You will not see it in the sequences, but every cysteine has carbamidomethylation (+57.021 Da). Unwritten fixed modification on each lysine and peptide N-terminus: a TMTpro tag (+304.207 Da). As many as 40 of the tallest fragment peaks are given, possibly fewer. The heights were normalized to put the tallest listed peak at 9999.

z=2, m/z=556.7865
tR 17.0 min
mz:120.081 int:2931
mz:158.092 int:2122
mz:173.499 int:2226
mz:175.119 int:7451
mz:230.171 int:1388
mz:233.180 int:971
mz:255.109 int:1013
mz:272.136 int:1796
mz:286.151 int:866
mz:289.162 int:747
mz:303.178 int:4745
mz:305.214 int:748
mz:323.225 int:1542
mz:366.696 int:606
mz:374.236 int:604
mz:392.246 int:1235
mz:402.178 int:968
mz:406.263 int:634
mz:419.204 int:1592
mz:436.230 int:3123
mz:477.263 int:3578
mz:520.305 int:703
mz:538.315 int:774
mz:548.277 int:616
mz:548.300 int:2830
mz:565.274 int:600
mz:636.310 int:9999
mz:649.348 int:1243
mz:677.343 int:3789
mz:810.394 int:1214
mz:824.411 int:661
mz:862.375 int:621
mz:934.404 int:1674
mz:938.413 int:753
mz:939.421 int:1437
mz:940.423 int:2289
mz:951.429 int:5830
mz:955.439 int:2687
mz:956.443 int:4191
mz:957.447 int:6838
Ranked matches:
1. GDAEFNR | near certain
Mods: only the fixed ones; Calculated mass: 1111.5583 Da; Bond coverage: 5 of 6; Precursor neutral mass: 1111.558 Da
Explained peaks: 175.12 -> y(1); 289.16 -> y(2); 436.23 -> y(3); 565.27 -> y(4); 636.31 -> y(5); 477.26 -> b(2); 548.30 -> b(3); 677.34 -> b(4); 824.41 -> b(5); 158.09 -> y(1)-NH3; 272.14 -> y(2)-NH3; 419.20 -> y(3)-NH3; 520.31 -> a(3); 649.35 -> a(4); 548.28 -> p-NH3++; 120.08 -> imm(F); 305.21 -> tag ion

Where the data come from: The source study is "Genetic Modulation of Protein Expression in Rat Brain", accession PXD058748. The sample analysed here came from Rattus norvegicus. Recorded for this sample: material: whole brain. Digested with trypsin. MS instrument: Orbitrap Fusion | fragmentation: HCD.